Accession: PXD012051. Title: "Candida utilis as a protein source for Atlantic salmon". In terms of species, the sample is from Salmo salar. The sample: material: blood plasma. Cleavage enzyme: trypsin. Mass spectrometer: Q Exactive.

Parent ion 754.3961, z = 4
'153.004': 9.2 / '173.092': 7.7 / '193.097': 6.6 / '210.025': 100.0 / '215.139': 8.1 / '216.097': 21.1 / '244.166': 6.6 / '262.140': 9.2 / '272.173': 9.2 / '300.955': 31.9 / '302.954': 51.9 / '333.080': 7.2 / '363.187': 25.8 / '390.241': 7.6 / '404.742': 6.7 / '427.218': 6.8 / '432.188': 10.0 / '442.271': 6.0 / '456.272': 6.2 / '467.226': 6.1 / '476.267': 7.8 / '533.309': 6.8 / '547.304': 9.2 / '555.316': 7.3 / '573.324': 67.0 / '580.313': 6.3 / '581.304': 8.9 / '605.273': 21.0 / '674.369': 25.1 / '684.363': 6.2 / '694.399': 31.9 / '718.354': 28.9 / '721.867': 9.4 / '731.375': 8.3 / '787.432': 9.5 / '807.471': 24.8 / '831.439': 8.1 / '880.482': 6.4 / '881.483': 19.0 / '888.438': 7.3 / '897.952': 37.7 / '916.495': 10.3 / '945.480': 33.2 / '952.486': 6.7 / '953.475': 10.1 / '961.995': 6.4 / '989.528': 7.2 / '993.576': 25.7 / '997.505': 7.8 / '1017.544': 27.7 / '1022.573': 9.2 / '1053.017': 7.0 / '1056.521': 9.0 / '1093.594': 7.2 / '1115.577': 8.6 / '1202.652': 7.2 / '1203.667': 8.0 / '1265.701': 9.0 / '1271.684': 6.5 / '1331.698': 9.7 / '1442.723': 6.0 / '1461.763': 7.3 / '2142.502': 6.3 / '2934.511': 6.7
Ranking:
1. VKSHELISQAQGYLEEGKTEITPLTDK (very strong)
Formula: C132H216N34O46; Monoisotopic mass: 3013.5608 Da; Share of listed intensity explained: 36%; Bond coverage: 13 of 26; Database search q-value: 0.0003; Organism: Salmo salar
Fragment annotation:
  262.140 y2
  363.187 y3
  476.267 y4
  573.324 y5
  674.369 y6
  916.495 y8
  1017.544 y9
  1202.652 y11
  1331.698 y12
  581.304 b5
  807.471 b7
  1022.573 b9
  1093.594 b10
  547.304 b10^2+
  173.092 y3-H2O^2+
  555.316 y5-H2O
  1442.723 y13-H2O
  721.867 y13-H2O^2+
  952.486 y17-H2O^2+
  897.952 b16-H2O^2+
  427.218 int PLTD
  467.226 int SHEL